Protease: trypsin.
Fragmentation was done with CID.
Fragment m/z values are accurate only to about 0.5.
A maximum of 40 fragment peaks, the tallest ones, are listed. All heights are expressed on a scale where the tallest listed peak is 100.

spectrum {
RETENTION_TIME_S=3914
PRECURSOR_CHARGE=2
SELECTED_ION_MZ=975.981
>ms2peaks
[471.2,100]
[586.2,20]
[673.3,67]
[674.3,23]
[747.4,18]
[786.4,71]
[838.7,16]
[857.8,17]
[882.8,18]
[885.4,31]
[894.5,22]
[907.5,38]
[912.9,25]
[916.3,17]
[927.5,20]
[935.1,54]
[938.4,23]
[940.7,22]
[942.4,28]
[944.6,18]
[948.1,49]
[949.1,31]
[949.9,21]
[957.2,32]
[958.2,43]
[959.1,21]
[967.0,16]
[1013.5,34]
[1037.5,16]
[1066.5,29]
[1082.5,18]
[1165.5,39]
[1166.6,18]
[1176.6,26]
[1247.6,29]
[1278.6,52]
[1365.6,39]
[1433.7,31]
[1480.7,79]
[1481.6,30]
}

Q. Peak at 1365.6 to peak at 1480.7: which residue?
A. Observed 115.1, residue mass 115.0, matched to aspartate (D).

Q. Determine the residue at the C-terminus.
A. R, that is, arginine.

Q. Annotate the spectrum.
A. 471.2 [y4], 586.2 [y5 +D], 673.3 [y6 +S], 786.4 [y7 +L], 885.4 [y8 +V], 1013.5 [y9 +Q], 1176.6 [y10 +Y], 1247.6 [y11 +A], 1433.7 [y13 +GE], 838.7 [y15(2+) +EL], 938.4 [b8], 1066.5 [b9 +Q], 1165.5 [b10 +V], 1278.6 [b11 +L], 1365.6 [b12 +S], 1480.7 [b13 +D], 747.4 [a7], 967.0 [precursor-H2O(2+)], 674.3 [y6 iso1], 1166.6 [b10 iso1], 1481.6 [b13 iso1]

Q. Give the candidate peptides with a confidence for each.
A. FQELGEAYQVLSDPAQR
Chance of being right: 99%
Alternatives: -

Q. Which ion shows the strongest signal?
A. Assignment for m/z 471.2: y4, i.e. the last 4 residues (PAQR), charge 1+.

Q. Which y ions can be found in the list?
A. y4, y5, y6, y7, y8, y9, y10, y11, y13 and y15.

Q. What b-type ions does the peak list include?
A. b8, b9, b10, b11, b12 and b13.